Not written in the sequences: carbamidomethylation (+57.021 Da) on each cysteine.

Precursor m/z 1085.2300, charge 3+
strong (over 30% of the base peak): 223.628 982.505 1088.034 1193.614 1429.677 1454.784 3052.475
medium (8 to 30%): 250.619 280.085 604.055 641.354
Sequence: VEEADLLVPIPNPPKIVCLAFNYYDHAR
ID confidence: 0.60
Precursor neutral mass: 3252.668 Da
Fragment matches: 982.505 -> y(16)^2+, 1088.034 -> y(18)^2+ +PN

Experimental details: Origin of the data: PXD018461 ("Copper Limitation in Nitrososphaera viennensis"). Species sampled: Nitrososphaera viennensis EN76. Conditions of this sample: strain: EN76; material: cells; treatment: copper limitation (TETA chelator); time: 13 days; extract: TRIzol protein extract. Cleaved with trypsin. Source instrument: Q Exactive Plus. The peak lists were processed by MaxQuant, which moves fragments of known charge to their 1+ m/z.